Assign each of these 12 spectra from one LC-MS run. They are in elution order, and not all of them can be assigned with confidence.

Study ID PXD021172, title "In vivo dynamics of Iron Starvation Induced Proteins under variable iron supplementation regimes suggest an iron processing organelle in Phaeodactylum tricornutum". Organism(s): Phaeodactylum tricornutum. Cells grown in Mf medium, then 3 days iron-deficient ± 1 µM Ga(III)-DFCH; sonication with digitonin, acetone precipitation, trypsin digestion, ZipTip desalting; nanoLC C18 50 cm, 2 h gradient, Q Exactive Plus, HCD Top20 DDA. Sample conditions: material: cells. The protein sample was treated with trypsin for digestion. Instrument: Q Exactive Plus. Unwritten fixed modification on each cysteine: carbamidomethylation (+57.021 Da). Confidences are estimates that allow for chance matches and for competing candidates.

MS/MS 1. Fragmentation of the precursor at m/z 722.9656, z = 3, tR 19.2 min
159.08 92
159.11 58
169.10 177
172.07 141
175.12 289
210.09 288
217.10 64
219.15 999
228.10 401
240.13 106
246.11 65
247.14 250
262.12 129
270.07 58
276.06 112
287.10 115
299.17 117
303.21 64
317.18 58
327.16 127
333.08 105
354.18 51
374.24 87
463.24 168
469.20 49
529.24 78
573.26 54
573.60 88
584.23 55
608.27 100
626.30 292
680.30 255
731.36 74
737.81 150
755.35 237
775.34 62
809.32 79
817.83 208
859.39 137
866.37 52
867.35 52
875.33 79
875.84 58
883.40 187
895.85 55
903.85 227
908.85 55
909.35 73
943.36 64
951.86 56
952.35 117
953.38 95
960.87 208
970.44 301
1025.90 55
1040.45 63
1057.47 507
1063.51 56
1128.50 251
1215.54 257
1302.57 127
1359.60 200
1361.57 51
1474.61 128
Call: VFNGDCDGSSASSQEYCKR, high, 99%
PTMs: only the fixed ones
Calculated monoisotopic mass: 2165.8742 Da
Precursor mass error: +0.3 ppm
Bonds covered: 17 of 18
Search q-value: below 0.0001
Residues the ladder does not order: V1-F2
Interpreted peaks:
159.08 92 int(SA)
159.11 58 ?
169.10 177 ?
172.07 141 int(NG)
175.12 289 y1
210.09 288 ?
217.10 64 ?
219.15 999 a2
228.10 401 int(SSA-18)
240.13 106 ?
246.11 65 int(SSA)
247.14 250 b2
262.12 129 int(FN)
270.07 58 ?
276.06 112 int(DC)
287.10 115 int(NGD)
299.17 117 ?
303.21 64 y2
317.18 58 ?
327.16 127 ?
333.08 105 int(GDC)
354.18 51 ?
374.24 87 ?
463.24 168 y3
469.20 49 ?
529.24 78 y8(2+)
573.26 54 ?
573.60 88 ?
584.23 55 ?
608.27 100 y10(2+)
626.30 292 y4
680.30 255 y12(2+)
731.36 74 ?
737.81 150 y13(2+)
755.35 237 y5
775.34 62 ?
809.32 79 y14-17(2+)
817.83 208 y14(2+)
859.39 137 ?
866.37 52 ?
867.35 52 ?
875.33 79 y15(2+)
875.84 58 ?
883.40 187 y6
895.85 55 ?
903.85 227 y16(2+)
908.85 55 ?
909.35 73 ?
943.36 64 ?
951.86 56 y17-18(2+)
952.35 117 ?
953.38 95 ?
960.87 208 y17(2+)
970.44 301 y7
1025.90 55 y18-17(2+)
1040.45 63 y8-17
1057.47 507 y8
1063.51 56 ?
1128.50 251 y9
1215.54 257 y10
1302.57 127 y11
1359.60 200 y12
1361.57 51 ?
1474.61 128 y13

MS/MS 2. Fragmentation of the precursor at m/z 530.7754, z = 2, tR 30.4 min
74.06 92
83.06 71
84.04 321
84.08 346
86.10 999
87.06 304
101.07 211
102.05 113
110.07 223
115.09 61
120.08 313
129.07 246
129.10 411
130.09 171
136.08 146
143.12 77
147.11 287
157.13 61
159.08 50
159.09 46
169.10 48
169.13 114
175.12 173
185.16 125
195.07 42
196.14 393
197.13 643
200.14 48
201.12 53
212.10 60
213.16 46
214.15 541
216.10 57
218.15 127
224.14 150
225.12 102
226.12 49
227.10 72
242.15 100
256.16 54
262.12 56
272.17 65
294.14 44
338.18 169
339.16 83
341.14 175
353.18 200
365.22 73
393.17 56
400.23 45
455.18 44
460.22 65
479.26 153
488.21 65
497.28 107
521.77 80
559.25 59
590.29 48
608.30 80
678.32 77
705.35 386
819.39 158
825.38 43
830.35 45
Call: QINPENFAK, high, 99%
PTMs: none
Calculated monoisotopic mass: 1059.5349 Da
Precursor mass error: +1.3 ppm
Bonds covered: 7 of 8
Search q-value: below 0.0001
Residues the ladder does not order: Q1-I2
Interpreted peaks:
74.06 92 ?
83.06 71 ?
84.04 321 imm E-18
84.08 346 imm K-17
86.10 999 imm L/I
87.06 304 imm N
101.07 211 a1
102.05 113 imm E
110.07 223 ?
115.09 61 ?
120.08 313 imm F
129.07 246 ?
129.10 411 y1-18
130.09 171 y1-17
136.08 146 ?
143.12 77 ?
147.11 287 y1
157.13 61 ?
159.08 50 ?
159.09 46 ?
169.10 48 ?
169.13 114 ?
175.12 173 ?
185.16 125 ?
195.07 42 ?
196.14 393 ?
197.13 643 ?
200.14 48 y2-18
201.12 53 y2-17
212.10 60 int(NP)
213.16 46 ?
214.15 541 a2
216.10 57 ?
218.15 127 y2
224.14 150 b2-18
225.12 102 b2-17
226.12 49 ?
227.10 72 int(PE)
242.15 100 b2
256.16 54 ?
262.12 56 int(NF)
272.17 65 ?
294.14 44 ?
338.18 169 b3-18
339.16 83 b3-17
341.14 175 int(NPE)
353.18 200 y6(2+)
365.22 73 y3
393.17 56 ?
400.23 45 ?
455.18 44 int(NPEN)
460.22 65 ?
479.26 153 y4
488.21 65 int(PENF)
497.28 107 ?
521.77 80 precursor-18(2+)
559.25 59 int(PENFA)
590.29 48 y5-18
608.30 80 y5
678.32 77 b6-18
705.35 386 y6
819.39 158 y7
825.38 43 b7-18
830.35 45 ?

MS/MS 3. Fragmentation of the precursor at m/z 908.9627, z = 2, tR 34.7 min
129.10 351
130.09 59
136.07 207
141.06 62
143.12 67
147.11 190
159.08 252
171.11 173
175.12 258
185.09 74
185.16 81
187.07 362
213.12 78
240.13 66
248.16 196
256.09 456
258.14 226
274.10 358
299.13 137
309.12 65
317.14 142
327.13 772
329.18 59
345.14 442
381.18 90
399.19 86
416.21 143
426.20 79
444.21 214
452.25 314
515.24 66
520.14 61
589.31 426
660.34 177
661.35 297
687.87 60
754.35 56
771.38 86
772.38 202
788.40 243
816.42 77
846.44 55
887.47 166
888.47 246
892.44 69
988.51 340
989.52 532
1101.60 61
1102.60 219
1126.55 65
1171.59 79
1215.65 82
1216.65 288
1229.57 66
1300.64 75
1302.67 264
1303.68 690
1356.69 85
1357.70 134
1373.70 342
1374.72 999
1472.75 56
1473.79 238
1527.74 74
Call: GESAVASNLTVQAHGFTK, high, 99%
PTMs: none
Calculated monoisotopic mass: 1815.9115 Da
Precursor mass error: -0.4 ppm
Bonds covered: 15 of 17
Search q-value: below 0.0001
Residues the ladder does not order: G1-E2, G15-F16
Interpreted peaks:
129.10 351 y1-18
130.09 59 y1-17
136.07 207 ?
141.06 62 ?
143.12 67 int(AV-28)
147.11 190 y1
159.08 252 a2
171.11 173 int(AV)
175.12 258 ?
185.09 74 ?
185.16 81 ?
187.07 362 b2
213.12 78 ?
240.13 66 int(SAV-18)
248.16 196 y2
256.09 456 b3-18
258.14 226 int(SAV)
274.10 358 b3
299.13 137 ?
309.12 65 ?
317.14 142 a4
327.13 772 b4-18
329.18 59 int(NLT)
345.14 442 b4
381.18 90 ?
399.19 86 ?
416.21 143 a5
426.20 79 b5-18
444.21 214 b5
452.25 314 y4
515.24 66 b6
520.14 61 ?
589.31 426 y5
660.34 177 y6
661.35 297 ?
687.87 60 ?
754.35 56 ?
771.38 86 y7-17
772.38 202 ?
788.40 243 y7
816.42 77 ?
846.44 55 ?
887.47 166 y8
888.47 246 ?
892.44 69 ?
988.51 340 y9
989.52 532 ?
1101.60 61 y10
1102.60 219 ?
1126.55 65 ?
1171.59 79 ?
1215.65 82 y11
1216.65 288 ?
1229.57 66 ?
1300.64 75 ?
1302.67 264 y12
1303.68 690 ?
1356.69 85 y13-17
1357.70 134 y13-17 13C
1373.70 342 y13
1374.72 999 ?
1472.75 56 ?
1473.79 238 ?
1527.74 74 ?

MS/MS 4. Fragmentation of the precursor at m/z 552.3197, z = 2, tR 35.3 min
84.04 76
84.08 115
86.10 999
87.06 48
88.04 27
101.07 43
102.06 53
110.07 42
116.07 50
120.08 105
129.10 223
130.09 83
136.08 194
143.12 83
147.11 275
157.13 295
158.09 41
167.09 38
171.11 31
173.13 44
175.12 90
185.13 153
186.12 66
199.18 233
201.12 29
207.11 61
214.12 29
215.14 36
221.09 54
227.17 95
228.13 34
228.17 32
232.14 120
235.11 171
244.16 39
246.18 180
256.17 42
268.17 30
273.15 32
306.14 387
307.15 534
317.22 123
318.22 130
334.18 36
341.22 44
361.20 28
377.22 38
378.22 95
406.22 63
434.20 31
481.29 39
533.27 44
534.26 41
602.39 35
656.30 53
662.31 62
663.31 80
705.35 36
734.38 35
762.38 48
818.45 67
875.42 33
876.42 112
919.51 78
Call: ALTSETQLLK, fairly high, 90%
PTMs: none
Calculated monoisotopic mass: 1102.6234 Da
Precursor mass error: +1.3 ppm
Bonds covered: 4 of 9
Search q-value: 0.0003
Residues the ladder does not order: A1-L2, S4-E5, T6-L9
Interpreted peaks:
84.04 76 imm E-18
84.08 115 imm K-17
86.10 999 imm L/I
87.06 48 ?
88.04 27 ?
101.07 43 imm Q
102.06 53 imm E
110.07 42 ?
116.07 50 ?
120.08 105 ?
129.10 223 y1-18
130.09 83 y1-17
136.08 194 ?
143.12 83 ?
147.11 275 y1
157.13 295 a2
158.09 41 ?
167.09 38 ?
171.11 31 ?
173.13 44 ?
175.12 90 ?
185.13 153 b2
186.12 66 ?
199.18 233 ?
201.12 29 ?
207.11 61 ?
214.12 29 ?
215.14 36 ?
221.09 54 ?
227.17 95 ?
228.13 34 ?
228.17 32 ?
232.14 120 ?
235.11 171 ?
244.16 39 ?
246.18 180 ?
256.17 42 ?
268.17 30 b3-18
273.15 32 ?
306.14 387 ?
307.15 534 ?
317.22 123 ?
318.22 130 ?
334.18 36 ?
341.22 44 ?
361.20 28 ?
377.22 38 ?
378.22 95 ?
406.22 63 ?
434.20 31 ?
481.29 39 ?
533.27 44 ?
534.26 41 ?
602.39 35 y5
656.30 53 ?
662.31 62 ?
663.31 80 ?
705.35 36 ?
734.38 35 ?
762.38 48 ?
818.45 67 y7
875.42 33 ?
876.42 112 ?
919.51 78 y8

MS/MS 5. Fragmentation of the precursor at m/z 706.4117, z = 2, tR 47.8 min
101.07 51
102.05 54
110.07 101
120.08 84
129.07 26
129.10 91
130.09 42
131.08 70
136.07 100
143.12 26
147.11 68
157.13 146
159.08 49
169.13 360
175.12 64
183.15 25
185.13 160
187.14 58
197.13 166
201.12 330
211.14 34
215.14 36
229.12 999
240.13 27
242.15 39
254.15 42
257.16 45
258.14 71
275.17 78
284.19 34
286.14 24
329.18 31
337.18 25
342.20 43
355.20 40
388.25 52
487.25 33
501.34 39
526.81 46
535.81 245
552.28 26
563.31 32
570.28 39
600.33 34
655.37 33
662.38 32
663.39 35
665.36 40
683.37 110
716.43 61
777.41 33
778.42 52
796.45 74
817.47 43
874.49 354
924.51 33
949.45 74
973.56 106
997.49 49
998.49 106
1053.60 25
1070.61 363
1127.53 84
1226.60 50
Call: VEIPVGTSQLIQK, high, 99%
PTMs: none
Calculated monoisotopic mass: 1410.8082 Da
Precursor mass error: +0.4 ppm
Bonds covered: 10 of 12
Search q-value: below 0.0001
Residues the ladder does not order: V1-E2, S8-Q9
Interpreted peaks:
101.07 51 imm Q
102.05 54 imm E
110.07 101 ?
120.08 84 ?
129.07 26 ?
129.10 91 y1-18
130.09 42 y1-17
131.08 70 int(GT-28)
136.07 100 ?
143.12 26 ?
147.11 68 y1
157.13 146 ?
159.08 49 int(GT)
169.13 360 int(PV-28)
175.12 64 ?
183.15 25 int(IP-28)
185.13 160 ?
187.14 58 ?
197.13 166 int(PV)
201.12 330 a2
211.14 34 int(IP)
215.14 36 ?
229.12 999 b2
240.13 27 ?
242.15 39 int(QL)
254.15 42 int(PVG)
257.16 45 y2-18
258.14 71 y2-17
275.17 78 y2
284.19 34 ?
286.14 24 ?
329.18 31 int(SQL)
337.18 25 ?
342.20 43 b3
355.20 40 int(PVGT)
388.25 52 y3
487.25 33 ?
501.34 39 y4
526.81 46 y10-18(2+)
535.81 245 y10(2+)
552.28 26 ?
563.31 32 ?
570.28 39 int(PVGTSQ)
600.33 34 ?
655.37 33 ?
662.38 32 ?
663.39 35 ?
665.36 40 ?
683.37 110 ?
716.43 61 y6
777.41 33 ?
778.42 52 ?
796.45 74 ?
817.47 43 y7
874.49 354 y8
924.51 33 ?
949.45 74 ?
973.56 106 y9
997.49 49 ?
998.49 106 ?
1053.60 25 y10-17
1070.61 363 y10
1127.53 84 ?
1226.60 50 ?

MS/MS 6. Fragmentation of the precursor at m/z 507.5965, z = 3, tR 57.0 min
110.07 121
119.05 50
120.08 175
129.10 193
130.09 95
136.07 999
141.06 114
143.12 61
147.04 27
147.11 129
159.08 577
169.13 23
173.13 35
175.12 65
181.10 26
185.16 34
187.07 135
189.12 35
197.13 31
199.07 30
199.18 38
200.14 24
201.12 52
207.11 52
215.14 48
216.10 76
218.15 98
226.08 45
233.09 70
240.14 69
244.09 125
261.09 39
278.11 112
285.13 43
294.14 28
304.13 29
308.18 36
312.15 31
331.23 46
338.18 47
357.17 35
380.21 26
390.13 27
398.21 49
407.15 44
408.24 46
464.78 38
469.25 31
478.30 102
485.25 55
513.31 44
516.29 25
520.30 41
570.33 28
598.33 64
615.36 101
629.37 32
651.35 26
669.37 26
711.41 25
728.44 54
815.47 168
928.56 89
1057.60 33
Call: DAYNELSLHFLAK, high, 99%
PTMs: none
Calculated monoisotopic mass: 1519.7671 Da
Precursor mass error: +0.4 ppm
Bonds covered: 11 of 12
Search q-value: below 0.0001
Residues the ladder does not order: Y3-N4
Interpreted peaks:
110.07 121 imm H
119.05 50 ?
120.08 175 imm F
129.10 193 y1-18
130.09 95 y1-17
136.07 999 imm Y
141.06 114 ?
143.12 61 ?
147.04 27 ?
147.11 129 y1
159.08 577 a2
169.13 23 ?
173.13 35 ?
175.12 65 ?
181.10 26 ?
185.16 34 ?
187.07 135 b2
189.12 35 ?
197.13 31 ?
199.07 30 ?
199.18 38 ?
200.14 24 y2-18
201.12 52 y2-17
207.11 52 ?
215.14 48 ?
216.10 76 int(NE-28)
218.15 98 y2
226.08 45 int(NE-18)
233.09 70 ?
240.14 69 ?
244.09 125 int(NE)
261.09 39 ?
278.11 112 int(YN)
285.13 43 int(HF)
294.14 28 ?
304.13 29 ?
308.18 36 y5(2+)
312.15 31 ?
331.23 46 y3
338.18 47 int(SLH)
357.17 35 int(NEL)
380.21 26 ?
390.13 27 ?
398.21 49 int(LHF)
407.15 44 int(YNE)
408.24 46 y7(2+)
464.78 38 y8(2+)
469.25 31 y12(3+)
478.30 102 y4
485.25 55 int(SLHF)
513.31 44 ?
516.29 25 ?
520.30 41 y9-18(2+)
570.33 28 ?
598.33 64 y5-17
615.36 101 y5
629.37 32 ?
651.35 26 ?
669.37 26 ?
711.41 25 y6-17
728.44 54 y6
815.47 168 y7
928.56 89 y8
1057.60 33 y9

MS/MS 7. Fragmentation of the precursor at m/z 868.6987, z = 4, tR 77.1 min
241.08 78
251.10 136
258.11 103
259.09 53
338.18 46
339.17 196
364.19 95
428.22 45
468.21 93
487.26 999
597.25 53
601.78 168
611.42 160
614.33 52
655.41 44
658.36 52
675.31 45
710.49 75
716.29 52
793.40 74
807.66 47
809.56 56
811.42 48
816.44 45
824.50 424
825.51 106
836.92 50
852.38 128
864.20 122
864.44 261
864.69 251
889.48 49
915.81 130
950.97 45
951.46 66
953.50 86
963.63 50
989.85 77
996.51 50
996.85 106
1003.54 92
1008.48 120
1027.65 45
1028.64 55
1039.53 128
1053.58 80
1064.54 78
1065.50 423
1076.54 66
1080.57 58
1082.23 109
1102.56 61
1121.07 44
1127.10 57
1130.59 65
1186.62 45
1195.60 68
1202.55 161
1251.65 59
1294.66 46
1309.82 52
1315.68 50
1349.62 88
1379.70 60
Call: QVQEELSQVARPLGLFVEVFHGGVSYDPQSR, fairly high, 90%
PTMs: none
Calculated monoisotopic mass: 3470.7583 Da
Precursor mass error: +2.1 ppm
Bonds covered: 13 of 30
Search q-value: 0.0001
Residues the ladder does not order: Q1-V2, S7-R11, P12-V19, S25-D27, P28-R31
Interpreted peaks:
241.08 78 int(EE-18)
251.10 136 int(SY)
258.11 103 int(QE)
259.09 53 int(EE)
338.18 46 b3-18
339.17 196 b3-17
364.19 95 ?
428.22 45 ?
468.21 93 b4-17
487.26 999 y4
597.25 53 b5-17
601.78 168 y11(2+)
611.42 160 ?
614.33 52 ?
655.41 44 ?
658.36 52 ?
675.31 45 y12(2+)
710.49 75 ?
716.29 52 ?
793.40 74 ?
807.66 47 ?
809.56 56 ?
811.42 48 ?
816.44 45 b15-17(2+)
824.50 424 ?
825.51 106 ?
836.92 50 ?
852.38 128 y7
864.20 122 precursor-18(4+)
864.44 261 precursor-17(4+)
864.69 251 precursor-17(4+) 13C
889.48 49 b16-18(2+)
915.81 130 y25(3+)
950.97 45 ?
951.46 66 y8
953.50 86 y26(3+)
963.63 50 ?
989.85 77 ?
996.51 50 y27(3+)
996.85 106 y27(3+) 13C
1003.54 92 b18-18(2+)
1008.48 120 y9
1027.65 45 ?
1028.64 55 ?
1039.53 128 y28(3+)
1053.58 80 b19-17(2+)
1064.54 78 ?
1065.50 423 y10
1076.54 66 ?
1080.57 58 ?
1082.23 109 y29(3+)
1102.56 61 y20(2+)
1121.07 44 ?
1127.10 57 b20-17(2+)
1130.59 65 ?
1186.62 45 ?
1195.60 68 ?
1202.55 161 y11
1251.65 59 b11-17
1294.66 46 ?
1309.82 52 ?
1315.68 50 ?
1349.62 88 y12
1379.70 60 ?

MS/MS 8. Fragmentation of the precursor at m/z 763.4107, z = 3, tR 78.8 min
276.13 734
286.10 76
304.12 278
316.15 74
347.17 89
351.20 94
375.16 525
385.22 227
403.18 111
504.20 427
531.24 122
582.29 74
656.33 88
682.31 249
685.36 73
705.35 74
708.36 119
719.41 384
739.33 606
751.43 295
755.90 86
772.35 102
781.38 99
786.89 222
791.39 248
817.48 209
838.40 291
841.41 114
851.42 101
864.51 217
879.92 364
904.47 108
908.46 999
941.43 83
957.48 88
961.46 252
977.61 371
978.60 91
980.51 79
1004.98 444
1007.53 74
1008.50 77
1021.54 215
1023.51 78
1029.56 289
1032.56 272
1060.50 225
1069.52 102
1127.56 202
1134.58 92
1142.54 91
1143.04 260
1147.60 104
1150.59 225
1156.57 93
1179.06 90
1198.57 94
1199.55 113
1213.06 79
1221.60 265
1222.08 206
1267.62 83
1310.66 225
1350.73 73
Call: STDVQPSSNPNAILIFVTGSIK, low, 60%
Interpreted peaks:
276.13 734 ?
286.10 76 b3-18
304.12 278 ?
316.15 74 ?
347.17 89 ?
351.20 94 ?
375.16 525 ?
385.22 227 ?
403.18 111 b4
504.20 427 ?
531.24 122 b5
582.29 74 ?
656.33 88 ?
682.31 249 ?
685.36 73 ?
705.35 74 ?
708.36 119 ?
719.41 384 ?
739.33 606 ?
751.43 295 y7
755.90 86 ?
772.35 102 ?
781.38 99 ?
786.89 222 ?
791.39 248 ?
817.48 209 ?
838.40 291 ?
841.41 114 ?
851.42 101 ?
864.51 217 y8
879.92 364 ?
904.47 108 ?
908.46 999 ?
941.43 83 ?
957.48 88 ?
961.46 252 ?
977.61 371 ?
978.60 91 ?
980.51 79 ?
1004.98 444 ?
1007.53 74 ?
1008.50 77 ?
1021.54 215 ?
1023.51 78 ?
1029.56 289 ?
1032.56 272 ?
1060.50 225 ?
1069.52 102 ?
1127.56 202 ?
1134.58 92 ?
1142.54 91 ?
1143.04 260 ?
1147.60 104 ?
1150.59 225 ?
1156.57 93 ?
1179.06 90 ?
1198.57 94 ?
1199.55 113 ?
1213.06 79 ?
1221.60 265 ?
1222.08 206 ?
1267.62 83 ?
1310.66 225 ?
1350.73 73 ?

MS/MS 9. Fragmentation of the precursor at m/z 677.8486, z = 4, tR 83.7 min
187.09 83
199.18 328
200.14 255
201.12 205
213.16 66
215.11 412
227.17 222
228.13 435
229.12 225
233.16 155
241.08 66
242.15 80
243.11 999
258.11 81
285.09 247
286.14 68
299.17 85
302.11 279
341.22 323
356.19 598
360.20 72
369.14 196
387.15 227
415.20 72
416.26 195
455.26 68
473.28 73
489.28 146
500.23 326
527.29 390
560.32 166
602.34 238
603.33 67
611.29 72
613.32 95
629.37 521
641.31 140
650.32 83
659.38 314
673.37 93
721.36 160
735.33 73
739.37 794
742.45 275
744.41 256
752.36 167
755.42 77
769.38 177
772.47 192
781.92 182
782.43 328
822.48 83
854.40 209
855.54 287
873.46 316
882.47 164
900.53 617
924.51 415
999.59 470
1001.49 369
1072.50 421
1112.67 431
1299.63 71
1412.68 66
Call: LLGQNDAGLWDILNIAFDPDHKDK, fairly high, 90%
PTMs: none
Calculated monoisotopic mass: 2707.3606 Da
Precursor mass error: +1.7 ppm
Bonds covered: 8 of 23
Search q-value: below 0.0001
Residues the ladder does not order: G3-G8, W10-L13, N14-I15, A16-F17, P19-D20, H21-K24
Interpreted peaks:
187.09 83 ?
199.18 328 a2
200.14 255 ?
201.12 205 ?
213.16 66 ?
215.11 412 ?
227.17 222 b2
228.13 435 ?
229.12 225 ?
233.16 155 ?
241.08 66 ?
242.15 80 int(AGL)
243.11 999 ?
258.11 81 ?
285.09 247 ?
286.14 68 ?
299.17 85 int(LGQ)
302.11 279 ?
341.22 323 int(ILN)
356.19 598 ?
360.20 72 ?
369.14 196 ?
387.15 227 ?
415.20 72 int(LWD)
416.26 195 ?
455.26 68 ?
473.28 73 ?
489.28 146 ?
500.23 326 ?
527.29 390 y4
560.32 166 ?
602.34 238 ?
603.33 67 ?
611.29 72 ?
613.32 95 ?
629.37 521 ?
641.31 140 ?
650.32 83 y11(2+)
659.38 314 ?
673.37 93 ?
721.36 160 y6-18
735.33 73 ?
739.37 794 y6
742.45 275 ?
744.41 256 ?
752.36 167 b8-17
755.42 77 ?
769.38 177 b8
772.47 192 ?
781.92 182 ?
782.43 328 ?
822.48 83 ?
854.40 209 y7
855.54 287 ?
873.46 316 ?
882.47 164 b9
900.53 617 ?
924.51 415 ?
999.59 470 ?
1001.49 369 ?
1072.50 421 y9
1112.67 431 ?
1299.63 71 y11
1412.68 66 ?

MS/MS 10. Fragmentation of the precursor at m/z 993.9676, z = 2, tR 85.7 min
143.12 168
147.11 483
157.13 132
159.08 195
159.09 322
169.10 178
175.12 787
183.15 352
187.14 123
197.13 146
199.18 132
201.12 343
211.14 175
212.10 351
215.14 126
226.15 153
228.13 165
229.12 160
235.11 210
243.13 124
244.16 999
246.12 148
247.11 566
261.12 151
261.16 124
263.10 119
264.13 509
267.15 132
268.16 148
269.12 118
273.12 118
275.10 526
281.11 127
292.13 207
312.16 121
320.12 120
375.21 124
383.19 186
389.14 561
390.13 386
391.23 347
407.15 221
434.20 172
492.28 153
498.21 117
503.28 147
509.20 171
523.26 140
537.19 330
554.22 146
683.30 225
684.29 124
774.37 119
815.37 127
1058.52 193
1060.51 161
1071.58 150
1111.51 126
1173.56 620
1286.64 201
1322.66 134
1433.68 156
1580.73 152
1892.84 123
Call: QYDFFIDGQSFFTFPK, high, 99%
PTMs: none
Calculated monoisotopic mass: 1985.9200 Da
Precursor mass error: +0.3 ppm
Bonds covered: 10 of 15
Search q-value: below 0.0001
Residues the ladder does not order: Q1-Y2, G8-F12
Interpreted peaks:
143.12 168 ?
147.11 483 y1
157.13 132 ?
159.08 195 ?
159.09 322 ?
169.10 178 ?
175.12 787 ?
183.15 352 ?
187.14 123 ?
197.13 146 ?
199.18 132 ?
201.12 343 int(ID-28)
211.14 175 ?
212.10 351 ?
215.14 126 ?
226.15 153 y2-18
228.13 165 ?
229.12 160 int(ID)
235.11 210 int(SF)
243.13 124 ?
244.16 999 y2
246.12 148 ?
247.11 566 ?
261.12 151 ?
261.16 124 int(FI)
263.10 119 int(DF)
264.13 509 a2
267.15 132 ?
268.16 148 ?
269.12 118 ?
273.12 118 int(GQS)
275.10 526 b2-17
281.11 127 ?
292.13 207 b2
312.16 121 ?
320.12 120 ?
375.21 124 ?
383.19 186 ?
389.14 561 b3-18
390.13 386 b3-17
391.23 347 y3
407.15 221 b3
434.20 172 ?
492.28 153 y4
498.21 117 ?
503.28 147 ?
509.20 171 ?
523.26 140 ?
537.19 330 b4-17
554.22 146 b4
683.30 225 ?
684.29 124 ?
774.37 119 ?
815.37 127 ?
1058.52 193 y9
1060.51 161 ?
1071.58 150 ?
1111.51 126 ?
1173.56 620 y10
1286.64 201 y11
1322.66 134 ?
1433.68 156 y12
1580.73 152 ?
1892.84 123 ?

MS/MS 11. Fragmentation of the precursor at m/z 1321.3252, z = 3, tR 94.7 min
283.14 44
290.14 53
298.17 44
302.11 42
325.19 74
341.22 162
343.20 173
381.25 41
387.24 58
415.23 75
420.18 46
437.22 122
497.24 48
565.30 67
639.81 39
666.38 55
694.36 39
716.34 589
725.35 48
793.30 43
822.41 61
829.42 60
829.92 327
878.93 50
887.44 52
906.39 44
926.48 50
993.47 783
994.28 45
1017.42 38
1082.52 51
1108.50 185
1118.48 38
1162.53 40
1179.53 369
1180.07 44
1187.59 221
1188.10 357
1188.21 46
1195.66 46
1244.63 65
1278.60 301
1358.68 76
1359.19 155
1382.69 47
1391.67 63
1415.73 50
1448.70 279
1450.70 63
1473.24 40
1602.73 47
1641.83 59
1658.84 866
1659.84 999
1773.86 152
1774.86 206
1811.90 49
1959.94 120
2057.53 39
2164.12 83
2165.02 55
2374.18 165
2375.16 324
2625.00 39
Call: AAVVTGNFEEDIGATLPLGFWDPLGLVADGNQEKFDR, high, 99%
PTMs: none
Calculated monoisotopic mass: 3960.9534 Da
Precursor mass error: +0.1 ppm
Bonds covered: 16 of 36
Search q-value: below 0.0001
Residues the ladder does not order: A1-V4, T5-I12, G13-L16, P17-L18, G19-F20, P23-L24, G30-E33, D36-R37
Interpreted peaks:
283.14 44 ?
290.14 53 y2
298.17 44 ?
302.11 42 int(WD)
325.19 74 ?
341.22 162 b4
343.20 173 int(IGAT)
381.25 41 int(LPLG)
387.24 58 ?
415.23 75 int(PLGF)
420.18 46 y3-17
437.22 122 y3
497.24 48 y8(2+)
565.30 67 y4
639.81 39 ?
666.38 55 ?
694.36 39 ?
716.34 589 y13-17(2+)
725.35 48 ?
793.30 43 ?
822.41 61 ?
829.42 60 ?
829.92 327 y15(2+)
878.93 50 y16-17(2+)
887.44 52 y16(2+)
906.39 44 ?
926.48 50 ?
993.47 783 y8
994.28 45 ?
1017.42 38 ?
1082.52 51 y19(2+)
1108.50 185 y9
1118.48 38 ?
1162.53 40 ?
1179.53 369 y10
1180.07 44 ?
1187.59 221 y21(2+)
1188.10 357 y21(2+) 13C
1188.21 46 ?
1195.66 46 ?
1244.63 65 ?
1278.60 301 y11
1358.68 76 y25(2+)
1359.19 155 y25(2+) 13C
1382.69 47 ?
1391.67 63 y12
1415.73 50 ?
1448.70 279 y13
1450.70 63 ?
1473.24 40 ?
1602.73 47 ?
1641.83 59 y15-17
1658.84 866 y15
1659.84 999 y15 13C
1773.86 152 y16
1774.86 206 y16 13C
1811.90 49 ?
1959.94 120 y17
2057.53 39 ?
2164.12 83 ?
2165.02 55 ?
2374.18 165 y21
2375.16 324 y21 13C
2625.00 39 ?

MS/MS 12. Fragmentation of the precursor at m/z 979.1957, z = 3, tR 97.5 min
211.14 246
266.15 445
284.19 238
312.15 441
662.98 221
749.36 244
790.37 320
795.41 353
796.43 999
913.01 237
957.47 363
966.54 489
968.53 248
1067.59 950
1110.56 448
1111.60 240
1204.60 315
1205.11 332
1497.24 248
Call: LLGFGPAVDGSPVDPVSFLTGIAATAVAHR, low, 60%
Interpreted peaks:
211.14 246 ?
266.15 445 ?
284.19 238 b3
312.15 441 int(PVD)
662.98 221 ?
749.36 244 ?
790.37 320 ?
795.41 353 ?
796.43 999 y8
913.01 237 y18(2+)
957.47 363 ?
966.54 489 y10
968.53 248 ?
1067.59 950 y11
1110.56 448 ?
1111.60 240 b12
1204.60 315 ?
1205.11 332 ?
1497.24 248 ?